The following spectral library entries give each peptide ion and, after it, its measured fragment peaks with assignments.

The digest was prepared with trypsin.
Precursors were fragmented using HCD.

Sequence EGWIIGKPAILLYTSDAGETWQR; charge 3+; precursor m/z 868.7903
110.072	477	?
115.087	76	?
120.081	999	?
126.055	55	?
127.087	85	?
129.066	55	?
129.103	641	?
130.066	95	?
130.087	114	?
136.076	586	immonium Y
141.103	96	?
143.119	115	?
145.098	68	?
147.114	234	?
155.082	128	?
157.134	63	?
158.093	54	y1-NH3+
159.093	299	immonium W
169.098	138	?
169.134	75	?
171.113	114	?
173.093	74	?
173.129	82	?
175.120	489	y1+
183.150	246	?
185.092	56	?
185.130	59	?
185.166	116	?
186.092	53	?
186.125	402	?
197.130	127	?
199.110	58	?
199.181	143	?
201.124	158	?
211.145	188	?
212.104	63	?
213.160	63	?
214.120	182	?
215.141	200	?
216.098	74	?
225.126	95	?
226.121	100	?
227.102	85	?
227.177	138	?
228.136	53	?
229.119	69	?
243.135	112	?
249.162	53	?
253.094	96	?
254.151	93	?
268.167	65	?
269.162	78	?
286.143	58	?
297.157	149	?
300.158	99	?
310.216	59	?
353.222	72	?
373.150	95	b3+
396.227	130	?
442.281	128	?
486.238	70	b4+
532.291	64	?
580.389	62	?
660.350	166	?
693.341	54	?
693.482	54	?
773.436	78	?
776.371	142	y6+
811.541	56	?
824.774	59	?
825.128	63	?
847.411	145	y7+
856.391	59	?
858.417	58	?
861.479	95	?
861.795	54	?
862.450	87	y15++
897.425	76	?
916.512	65	?
917.501	56	?
962.442	90	y8+
1039.566	67	?
1049.469	135	y9+
1065.617	65	b10+
1074.613	61	?
1093.521	54	?
1096.597	163	?
1132.588	63	?
1150.520	138	y10+
1172.059	64	?
1178.717	55	b11+
1195.634	56	?
1209.666	83	y21++
1211.633	58	?
1226.648	56	?
1227.648	58	?
1228.609	62	?
1274.686	206	?
1313.580	82	y11+
1459.794	82	?
ID confidence: 0.98

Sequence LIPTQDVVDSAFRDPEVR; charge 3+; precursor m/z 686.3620
110.072	181	?
115.087	28	?
120.081	999	immonium F
129.103	328	?
130.066	40	?
130.087	96	?
136.076	173	?
143.119	77	?
145.098	26	?
147.114	203	?
157.134	26	?
158.093	33	y1-NH3+
159.092	92	?
167.095	26	?
169.134	72	?
171.113	154	?
173.093	39	?
175.120	239	y1+
177.103	59	?
178.063	26	?
181.096	30	?
183.114	34	?
183.150	86	?
185.165	41	?
187.145	73	?
195.090	68	?
197.129	66	?
199.108	86	?
199.181	280	a2+
200.140	27	?
201.125	43	?
207.113	58	?
211.145	43	?
215.141	40	?
219.150	36	?
226.121	28	?
227.104	36	?
227.177	78	b2+
228.137	26	?
230.078	31	?
235.108	45	?
242.151	31	?
243.135	30	?
244.166	36	?
246.182	32	?
249.124	26	?
260.198	35	?
274.189	166	y2+
309.158	29	?
343.238	220	?
358.159	64	?
442.195	44	internal PTQD
443.230	31	?
444.289	54	?
445.287	40	?
458.250	40	?
483.300	38	?
497.320	27	?
500.285	352	y4+
515.328	31	?
538.780	98	y9++
577.286	30	?
585.342	46	?
596.297	34	y10++
610.973	59	y16+++
645.828	54	y11++
656.400	42	?
684.404	250	?
688.394	56	?
695.364	83	y12++
752.878	109	y13++
757.370	30	?
772.466	66	?
773.464	99	?
774.455	46	?
808.391	50	y14-NH3++
816.907	136	y14++
860.405	26	?
867.432	179	y15++
872.423	29	?
884.453	108	?
885.454	159	?
890.441	30	?
902.496	33	?
915.957	191	y16++
919.535	73	?
920.535	135	?
923.464	36	?
1005.486	31	?
1030.534	46	?
1031.524	53	?
1032.524	86	?
1129.610	30	?
1130.594	32	?
1131.594	35	?
1132.601	46	?
1133.541	58	?
1134.528	25	?
1234.581	50	?
1331.627	92	?
ID confidence: 0.99

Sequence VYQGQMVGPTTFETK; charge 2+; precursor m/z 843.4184
110.072	29	?
120.081	79	immonium F
129.067	53	?
129.103	78	y1-H2O+
130.087	48	y1-NH3+
136.076	549	immonium Y
147.114	95	y1+
169.062	34	?
175.120	55	?
181.098	80	?
186.088	200	internal QG
203.117	47	?
223.110	38	?
226.456	55	?
235.145	457	a2+
238.120	42	?
240.099	45	?
248.162	180	y2+
249.125	35	internal TF
251.103	40	?
256.128	32	?
258.108	73	?
263.140	193	b2+
264.140	41	?
275.106	35	?
277.119	38	internal FE
280.168	32	?
285.157	30	?
292.130	220	internal YQ
296.136	53	?
297.120	271	?
314.147	171	internal QGQ
317.129	81	internal GQM
321.159	38	?
335.136	43	?
339.167	42	?
349.153	59	internal YQG
352.162	72	?
359.194	90	y3-H2O+
366.180	44	?
377.148	32	?
377.205	98	y3+
378.165	28	internal TFE
391.200	129	b3+
396.192	31	?
399.175	28	?
411.137	30	?
416.198	41	internal GQMV
428.162	120	?
429.219	33	?
445.187	31	internal QGQM
448.223	49	b4+
465.248	47	?
468.224	38	?
477.215	51	internal YQGQ
486.238	39	?
499.237	44	?
510.205	32	?
524.273	174	y4+
527.225	65	?
532.254	33	?
544.259	43	?
576.275	99	b5+
579.263	36	?
597.273	38	?
615.283	59	?
625.322	125	y5+
633.298	58	?
662.302	43	?
690.313	29	?
692.337	72	?
695.339	33	?
703.347	62	y13-H2O++
703.847	62	y13-NH3++
707.324	62	b6+
708.336	52	?
716.328	40	?
726.375	28	y6+
734.350	40	?
805.413	43	y7-H2O+
806.395	29	b7+
823.422	318	y7+
825.450	123	?
862.437	93	y8-H2O+
863.419	66	b8+
880.444	999	y8+
889.464	39	?
890.462	46	?
979.514	426	y9+
1110.555	253	y10+
1221.576	64	y11-NH3+
1238.598	45	?
1260.580	29	?
1278.613	61	y12-NH3+
1279.638	29	?
1295.634	288	y12+
1406.672	70	y13-NH3+
1407.629	30	?
1423.682	30	y13+
1424.681	33	y13+ isotope
ID confidence: 0.90